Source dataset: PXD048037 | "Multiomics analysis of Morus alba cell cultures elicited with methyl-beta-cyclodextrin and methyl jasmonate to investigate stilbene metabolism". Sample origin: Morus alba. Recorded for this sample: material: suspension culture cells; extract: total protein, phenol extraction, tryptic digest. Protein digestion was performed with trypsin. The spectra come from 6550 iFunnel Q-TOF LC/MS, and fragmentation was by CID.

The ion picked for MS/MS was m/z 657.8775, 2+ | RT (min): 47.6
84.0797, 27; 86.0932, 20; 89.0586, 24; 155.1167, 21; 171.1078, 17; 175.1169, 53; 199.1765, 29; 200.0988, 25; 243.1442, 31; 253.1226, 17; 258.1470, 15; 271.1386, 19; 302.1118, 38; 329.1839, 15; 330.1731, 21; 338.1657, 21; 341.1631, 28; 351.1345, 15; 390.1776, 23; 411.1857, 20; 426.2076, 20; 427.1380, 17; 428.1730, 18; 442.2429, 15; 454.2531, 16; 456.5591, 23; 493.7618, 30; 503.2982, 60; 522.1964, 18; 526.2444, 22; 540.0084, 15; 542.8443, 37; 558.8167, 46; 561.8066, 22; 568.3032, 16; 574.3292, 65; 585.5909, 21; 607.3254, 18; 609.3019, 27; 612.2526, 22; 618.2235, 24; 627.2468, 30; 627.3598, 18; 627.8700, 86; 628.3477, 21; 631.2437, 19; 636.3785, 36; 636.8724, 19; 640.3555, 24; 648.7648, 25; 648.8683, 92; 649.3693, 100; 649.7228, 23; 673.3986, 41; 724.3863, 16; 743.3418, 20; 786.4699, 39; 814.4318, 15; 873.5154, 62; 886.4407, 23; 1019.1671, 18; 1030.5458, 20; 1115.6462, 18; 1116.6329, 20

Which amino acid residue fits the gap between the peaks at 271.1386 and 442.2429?
The match is lysine (K) with carbamylation: gap 171.1043, residue mass 171.1008.

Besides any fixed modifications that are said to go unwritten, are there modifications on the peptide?
Yes, it has carbamylation on K4.

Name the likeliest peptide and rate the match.
- QAAK(+43.01)SIVASGLAR	high

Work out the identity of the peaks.
649.3693 [p-NH3++] | 648.8683 [p-H2O++] | 574.3292 [y6+] | 873.5154 [y9+] | 503.2982 [y5+] | 175.1169 [y1+] | 673.3986 [y7+] | 786.4699 [y8+] | 243.1442 [a3+] | 561.8066 [b12-H2O++] | 271.1386 [b3+] | 1115.6462 [y11+] | 724.3863 [b7-NH3+] | 329.1839 [ASGL internal] | 442.2429 [b4+]

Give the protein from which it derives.
S-adenosylmethionine synthase (L484_003267, W9QTI2, Morus notabilis), residues 288 to 300; the same sequence is also encoded elsewhere (other genes: 1).

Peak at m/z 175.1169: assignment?
The peak at m/z 175.1169 is assigned to y1+, which represents the last residue (R), charge 1+.

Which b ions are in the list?
b3 and b4.